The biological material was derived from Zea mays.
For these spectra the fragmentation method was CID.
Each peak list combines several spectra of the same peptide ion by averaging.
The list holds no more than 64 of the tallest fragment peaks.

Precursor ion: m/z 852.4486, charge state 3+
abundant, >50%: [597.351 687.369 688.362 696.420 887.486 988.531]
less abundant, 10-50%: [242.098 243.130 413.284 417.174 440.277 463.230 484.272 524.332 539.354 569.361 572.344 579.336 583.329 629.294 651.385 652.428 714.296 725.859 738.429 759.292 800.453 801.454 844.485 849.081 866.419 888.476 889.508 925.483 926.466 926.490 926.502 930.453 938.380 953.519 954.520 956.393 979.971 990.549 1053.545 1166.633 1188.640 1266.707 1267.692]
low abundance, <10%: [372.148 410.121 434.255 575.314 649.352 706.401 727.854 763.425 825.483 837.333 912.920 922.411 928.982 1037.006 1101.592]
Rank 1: GLLEAIVQEAGNDGSITSIDALNVR - 99%
Mods: none | Theoretical neutral mass: 2554.3239 Da | Intensity explained: 49%
Peak identities: int(LE) at 243.130 | int(EAGN) at 372.148 | b5+ at 484.272 | a6+ at 569.361 | y5+ at 572.344 | b6-H2O+ at 579.336 | b6+ at 597.351 | y6+ at 687.369 | y6+ isotope at 688.362 | b7+ at 696.420 | y7+ at 800.453 | y17++ at 866.419 | y8+ at 887.486 | y8+ isotope at 888.476 | y18++ at 930.453 | b9+ at 953.519 | y19++ at 979.971 | y9+ at 988.531 | y11+ at 1188.640